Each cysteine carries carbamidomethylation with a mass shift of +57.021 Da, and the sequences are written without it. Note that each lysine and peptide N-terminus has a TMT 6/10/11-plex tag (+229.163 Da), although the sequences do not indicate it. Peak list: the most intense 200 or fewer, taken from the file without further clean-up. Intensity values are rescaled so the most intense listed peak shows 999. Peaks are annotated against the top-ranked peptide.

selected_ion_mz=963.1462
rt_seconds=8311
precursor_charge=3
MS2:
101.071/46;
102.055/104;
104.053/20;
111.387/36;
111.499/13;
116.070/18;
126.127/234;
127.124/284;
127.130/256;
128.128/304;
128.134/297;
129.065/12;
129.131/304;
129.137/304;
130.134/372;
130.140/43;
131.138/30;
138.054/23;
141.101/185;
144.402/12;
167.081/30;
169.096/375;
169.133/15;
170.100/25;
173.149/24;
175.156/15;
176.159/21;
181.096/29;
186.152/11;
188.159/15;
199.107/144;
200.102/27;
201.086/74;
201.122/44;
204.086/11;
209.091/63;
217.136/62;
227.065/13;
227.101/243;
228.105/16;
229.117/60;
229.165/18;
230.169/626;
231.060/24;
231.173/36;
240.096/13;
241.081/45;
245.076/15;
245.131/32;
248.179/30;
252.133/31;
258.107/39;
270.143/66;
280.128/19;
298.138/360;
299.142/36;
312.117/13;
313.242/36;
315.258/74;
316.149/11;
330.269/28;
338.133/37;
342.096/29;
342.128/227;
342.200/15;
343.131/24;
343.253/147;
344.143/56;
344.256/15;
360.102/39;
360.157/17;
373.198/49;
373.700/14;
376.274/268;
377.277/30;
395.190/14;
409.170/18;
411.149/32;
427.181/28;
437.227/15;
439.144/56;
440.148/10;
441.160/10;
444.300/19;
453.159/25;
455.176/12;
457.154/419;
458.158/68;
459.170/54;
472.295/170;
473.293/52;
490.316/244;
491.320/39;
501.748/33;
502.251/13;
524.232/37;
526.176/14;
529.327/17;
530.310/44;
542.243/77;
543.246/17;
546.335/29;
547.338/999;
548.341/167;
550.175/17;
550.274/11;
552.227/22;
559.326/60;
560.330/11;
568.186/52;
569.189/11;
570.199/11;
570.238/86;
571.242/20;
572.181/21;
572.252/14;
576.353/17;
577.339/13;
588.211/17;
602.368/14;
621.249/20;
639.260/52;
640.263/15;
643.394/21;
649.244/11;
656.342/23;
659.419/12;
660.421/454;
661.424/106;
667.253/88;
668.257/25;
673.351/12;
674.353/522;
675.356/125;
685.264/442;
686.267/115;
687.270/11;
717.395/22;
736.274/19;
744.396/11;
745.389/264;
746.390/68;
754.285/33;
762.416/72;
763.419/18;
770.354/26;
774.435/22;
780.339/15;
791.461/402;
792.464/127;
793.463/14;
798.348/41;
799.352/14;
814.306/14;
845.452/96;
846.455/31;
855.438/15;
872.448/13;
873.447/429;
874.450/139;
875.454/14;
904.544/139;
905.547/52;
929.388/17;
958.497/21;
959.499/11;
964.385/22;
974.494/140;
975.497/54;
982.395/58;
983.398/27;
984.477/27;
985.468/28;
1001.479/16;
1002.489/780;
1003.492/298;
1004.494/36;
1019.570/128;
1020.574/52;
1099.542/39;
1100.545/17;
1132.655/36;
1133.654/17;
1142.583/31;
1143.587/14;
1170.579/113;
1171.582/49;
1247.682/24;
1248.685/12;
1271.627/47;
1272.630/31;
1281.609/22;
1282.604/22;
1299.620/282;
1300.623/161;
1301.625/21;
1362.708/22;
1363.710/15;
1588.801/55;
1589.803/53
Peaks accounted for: 376.274 y1, 490.316 y2, 547.338 y3, 660.421 y4, 791.461 y5, 904.544 y6, 1019.570 y7, 1132.655 y8, 1247.682 y9, 1362.708 y10, 1588.801 y12, 343.253 b1, 472.295 b2, 559.326 b3, 674.353 b4, 745.389 b5, 873.447 b6, 1002.489 b7, 1099.542 b8, 1170.579 b9, 1299.620 b10, 529.327 y3-H2O, 530.310 y3-NH3, 643.394 y4-NH3, 774.435 y5-NH3, 673.351 y10-NH3++, 656.342 b4-H2O, 855.438 b6-H2O, 984.477 b7-H2O, 985.468 b7-NH3, 1281.609 b10-H2O, 1282.604 b10-NH3, 315.258 a1, 444.300 a2, 717.395 a5, 845.452 a6, 974.494 a7, 1142.583 a9, 1271.627 a10, 141.101 PA-CO internal, 169.096 PA internal, 199.107 EP-CO internal, 200.102 AQ internal, 201.086 AE internal, 201.122 DL-CO internal, 209.091 EP-H2O internal, 217.136 IM-CO internal, 227.065 ED-H2O internal, 227.101 EP internal, 229.117 DL internal, 231.060 DD internal, 240.096 QE-H2O internal, 245.076 ED internal, 245.131 IM internal, 258.107 QE internal, 280.128 EPA-H2O internal, 298.138 EPA internal, 342.128 PED internal, 342.200 LDI internal, 344.143 DDL internal, 360.102 EDD internal, 360.157 DIM internal, 395.190 PAEP internal, 427.181 EPAE internal, 457.154 PEDD internal, 459.170 DDLD internal, 524.232 PAEPE internal, 570.238 PEDDL internal, 639.260 PAEPED internal, 685.264 PEDDLD internal, 101.071 immonium Q, 102.055 immonium E, 104.053 immonium M, 230.169 tag ion, 126.127 tag reporter, 127.124 tag reporter, 127.130 tag reporter, 128.128 tag reporter, 128.134 tag reporter, 129.131 tag reporter, 129.137 tag reporter, 130.134 tag reporter, 130.140 tag reporter, 131.138 tag reporter, 170.100 PA internal isotope, 228.105 EP internal isotope, 231.173 tag ion isotope, 299.142 EPA internal isotope, 343.131 PED internal isotope, 344.256 b1 isotope, 377.277 y1 isotope, 458.158 PEDD internal isotope, 491.320 y2 isotope, 548.341 y3 isotope, 560.330 b3 isotope, 571.242 PEDDL internal isotope, 640.263 PAEPED internal isotope, 661.424 y4 isotope, 675.356 b4 isotope, 686.267 PEDDLD internal isotope, 687.270 PEDDLD internal 2nd isotope, 746.390 b5 isotope, 792.464 y5 isotope, 793.463 y5 2nd isotope, 846.455 a6 isotope, 874.450 b6 isotope, 875.454 b6 2nd isotope, 905.547 y6 isotope, 975.497 a7 isotope, 1003.492 b7 isotope, 1004.494 b7 2nd isotope, 1020.574 y7 isotope, 1100.545 b8 isotope, 1133.654 y8 isotope, 1143.587 a9 isotope, 1171.582 b9 isotope, 1248.685 y9 isotope, 1272.630 a10 isotope, 1300.623 b10 isotope, 1301.625 b10 2nd isotope, 1363.710 y10 isotope, 1589.803 y12 isotope
Potential peptides:
* IESDAQEPAEPEDDLDIMLGNK (0.99)
Monoisotopic mass: 2886.4210 Da
Error: -1.5 ppm
Explained intensity: 89%
Cleavages seen: 20 of 21
Measured neutral mass: 2886.417 Da

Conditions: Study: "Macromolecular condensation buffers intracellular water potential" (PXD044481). Taxon: Mus musculus. Enzyme used for proteolysis: trypsin. The instrument in this experiment was Q Exactive; ions were fragmented by HCD.